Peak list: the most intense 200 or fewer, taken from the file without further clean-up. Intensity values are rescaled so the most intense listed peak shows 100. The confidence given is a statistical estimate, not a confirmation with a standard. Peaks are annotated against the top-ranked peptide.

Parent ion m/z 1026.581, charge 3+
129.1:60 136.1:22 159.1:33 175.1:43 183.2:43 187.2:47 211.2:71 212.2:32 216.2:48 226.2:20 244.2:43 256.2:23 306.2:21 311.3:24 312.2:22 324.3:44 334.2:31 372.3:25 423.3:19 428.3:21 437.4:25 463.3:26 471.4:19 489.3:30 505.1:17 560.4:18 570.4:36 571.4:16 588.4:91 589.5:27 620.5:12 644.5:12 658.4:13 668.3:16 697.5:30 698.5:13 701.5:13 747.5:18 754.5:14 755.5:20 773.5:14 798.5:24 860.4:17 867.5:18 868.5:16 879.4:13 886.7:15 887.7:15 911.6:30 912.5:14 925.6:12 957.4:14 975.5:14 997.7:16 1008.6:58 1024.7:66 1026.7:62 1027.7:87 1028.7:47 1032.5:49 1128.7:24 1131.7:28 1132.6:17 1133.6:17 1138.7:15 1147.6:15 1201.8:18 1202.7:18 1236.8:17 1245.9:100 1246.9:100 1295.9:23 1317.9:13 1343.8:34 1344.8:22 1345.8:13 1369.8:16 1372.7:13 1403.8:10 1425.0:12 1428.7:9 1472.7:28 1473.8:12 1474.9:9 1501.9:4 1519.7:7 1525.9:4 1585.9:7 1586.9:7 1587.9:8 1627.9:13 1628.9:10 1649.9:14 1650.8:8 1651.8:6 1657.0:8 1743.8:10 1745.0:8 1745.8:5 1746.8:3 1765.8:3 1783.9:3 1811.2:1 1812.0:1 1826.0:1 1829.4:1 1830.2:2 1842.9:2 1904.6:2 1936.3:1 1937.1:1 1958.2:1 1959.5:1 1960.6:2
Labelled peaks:
y2 +PK	244.2
y3 +K	372.3
y4 +V	471.4
y6 +NI	698.5
y7 +G	755.5
y8 +M	886.7
y10 +IE	1128.7
y12 +SQ	1343.8
y13 +E	1472.7
y14 +L	1585.9
y15 +A	1657.0
y17 +VS	1842.9
y23^2	1245.9
b2 +SS	175.1
b5 +VSK	489.3
b6 +V	588.4
b8 +PL	798.5
b19^2	975.5
b20^2 +I	1032.5
y1-18	129.1
y2-18	226.2
y21-18^2	1131.7
y23-18^2	1236.8
b3-18	256.2
b6-18	570.4
b13-17	1317.9
b16-18	1587.9
a6	560.4
b9 or b18^2	911.6
y28^3 or y9-18	997.7
b6-18 M+1	571.4
b6 M+1	589.5
y12 M+1	1344.8
y13 M+1	1473.8
y14 M+1	1586.9
Interpretation: SSVSKVPLLLPNVSALESQIEMGNIVKPK
Reliability: 0.98
Mods: none
Monoisotopic mass: 3076.7206 Da
Intensity explained: 38%
Backbone bonds with an ion: 17 of 28
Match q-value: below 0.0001
Precursor neutral mass: 3076.721 Da

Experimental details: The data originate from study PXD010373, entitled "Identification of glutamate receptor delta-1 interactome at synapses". Species: Mus musculus. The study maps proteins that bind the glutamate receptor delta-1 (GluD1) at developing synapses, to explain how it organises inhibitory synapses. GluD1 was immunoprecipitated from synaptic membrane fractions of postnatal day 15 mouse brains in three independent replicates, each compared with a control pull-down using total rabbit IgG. Conditions of this sample: strain: Swiss; material: brain synaptic membrane fraction; time: postnatal day 15; extract: immunoprecipitation, on-bead tryptic digest. The sample was digested using trypsin. Setup: Orbitrap Fusion Lumos, HCD. The fragment scans are low resolution (about ±0.5 m/z).